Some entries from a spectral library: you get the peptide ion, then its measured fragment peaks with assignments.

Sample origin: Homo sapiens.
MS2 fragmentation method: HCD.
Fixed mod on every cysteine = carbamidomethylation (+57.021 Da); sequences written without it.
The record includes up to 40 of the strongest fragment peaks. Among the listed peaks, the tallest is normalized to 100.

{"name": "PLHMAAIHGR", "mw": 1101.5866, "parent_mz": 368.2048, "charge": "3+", "peakList": [[110.0720,100,"imm H"],[138.0667,6],[166.0619,10],[175.0907,6,"MA-CO internal"],[175.1197,21,"y(1)"],[183.1500,51,"a(2)"],[185.1040,34,"y(3)++"],[193.1092,34],[195.0883,6,"HG internal"],[203.0856,6,"MA internal"],[211.1448,8,"b(2)"],[223.1564,8,"LH-CO internal"],[232.1414,43,"y(2)"],[234.1246,9],[241.1123,8,"HM-CO internal"],[241.6460,6,"y(4)++"],[251.1512,27,"LH internal"],[269.1077,33,"HM internal"],[274.1231,7,"MAA internal"],[275.6451,7,"b(5)++"],[277.1651,6,"y(5)++"],[298.1584,23,"y(8)+++"],[312.6833,7,"y(6)++"],[322.1347,11],[340.1454,7,"HMA internal"],[348.2043,19,"b(3)"],[352.1736,13,"y(3)-NH3"],[378.2038,9,"y(7)++"],[382.1920,6,"LHM internal"],[411.1832,18,"HMAA internal"],[446.7339,33,"y(8)++"],[479.2449,8,"b(4)"],[482.2852,22,"y(4)"],[524.2674,11],[550.2831,12,"b(5)"],[553.3232,37,"y(5)"],[593.3249,6,"a(6)"],[621.3201,22,"b(6)"],[624.3602,86,"y(6)"],[755.4007,69,"y(7)"]]}
ID confidence: 99%

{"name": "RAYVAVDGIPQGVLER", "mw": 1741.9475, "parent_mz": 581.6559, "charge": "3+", "peakList": [[115.0865,3],[120.0806,5],[175.1184,10,"y(1)"],[198.1228,4,"PQ-CO internal"],[201.1227,4],[215.1020,3,"VD internal"],[226.1178,10,"PQ internal"],[229.1176,3],[272.1237,2,"VDG internal"],[283.1385,3,"PQG internal"],[284.0090,2],[286.1384,3,"AVD internal"],[304.1606,2,"y(2)"],[315.0387,5],[330.6946,3,"b(6)++"],[354.2127,3],[382.2076,4,"PQGV internal"],[391.2117,8,"b(3)"],[399.7257,48,"y(7)++"],[417.2444,4,"y(3)"],[490.2760,7,"b(4)"],[516.3063,3],[517.2921,2],[561.3124,22,"b(5)"],[573.3339,29,"y(5)"],[632.3867,2,"a(6)"],[660.3796,7,"b(6)"],[675.3387,12],[684.3662,6,"y(6)-NH3"],[701.3917,16,"y(6)"],[758.3865,2,"b(7)-NH3"],[775.4054,18,"b(7)"],[781.4224,3,"y(7)-NH3"],[788.4255,4],[798.4434,100,"y(7)"],[804.4311,3,"a(8)"],[832.4278,77,"b(8)"],[917.5162,29,"a(9)"],[935.4926,5],[945.5120,24,"b(9)"]]}
ID confidence: 99%

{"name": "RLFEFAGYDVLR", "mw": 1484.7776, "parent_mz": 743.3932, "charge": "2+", "peakList": [[110.0716,18],[112.0872,7,"imm R-NH3"],[116.0702,5],[120.0805,31,"imm F"],[129.1023,29],[136.0756,30,"imm Y"],[141.1023,5],[147.1127,6],[156.1126,7],[157.1078,5,"y(1)-H2O"],[158.0920,12,"y(1)-NH3"],[175.1187,70,"y(1)"],[183.1487,14],[185.1642,6],[197.1275,5],[201.1229,13],[217.1330,11],[225.1701,16],[226.1170,5],[244.1643,5],[253.1658,7,"b(2)-NH3"],[299.0603,5],[387.2708,80,"y(3)"],[436.8378,7],[502.2971,5,"y(4)"],[546.3029,7,"b(4)"],[693.3710,6,"b(5)"],[722.3766,5,"y(6)"],[734.8834,64,"precursor-NH3++"],[821.4269,7,"b(7)"],[940.4875,22,"y(8)"],[1001.5083,5],[1027.5374,5],[1082.4955,19,"b(9)-NH3"],[1099.5146,100,"b(9)"],[1198.5907,20,"b(10)"],[1216.5928,7,"y(10)"],[1217.6217,7],[1283.6729,14],[1402.5989,4]]}
ID confidence: 99%

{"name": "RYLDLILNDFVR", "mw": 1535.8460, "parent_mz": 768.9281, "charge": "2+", "peakList": [[120.0808,24,"imm F"],[129.1022,14],[136.0755,23,"imm Y"],[157.1079,11,"y(1)-H2O"],[173.1281,12],[175.1187,46,"y(1)"],[201.1226,9],[219.1482,7],[233.1277,8],[257.1594,7,"y(2)-NH3"],[275.1497,19],[303.1443,6,"b(2)-NH3"],[343.1605,7,"LND internal"],[421.2550,81,"y(3)"],[476.2977,10],[531.2562,25,"b(4)-NH3"],[548.2818,100,"b(4)"],[559.3174,11],[661.3627,10,"b(5)"],[758.4188,15],[760.4163,52,"precursor-NH3++"],[763.3995,8,"y(6)"],[774.4491,25,"b(6)"],[829.4535,21],[876.4878,8,"y(7)"],[887.5334,10,"b(7)"],[928.5139,7],[989.5759,79,"y(8)"],[1001.5709,6,"b(8)"],[1099.5743,17,"b(9)-NH3"],[1104.6022,10,"y(9)"],[1116.6045,74,"b(9)"],[1217.7015,9,"y(10)"],[1218.6772,8],[1263.6808,8,"b(10)"],[1264.6660,7],[1334.7495,7,"a(11)"],[1362.7329,10,"b(11)"],[1380.7528,11,"y(11)"],[1381.7551,13,"y(11) M+1"]]}
ID confidence: 99%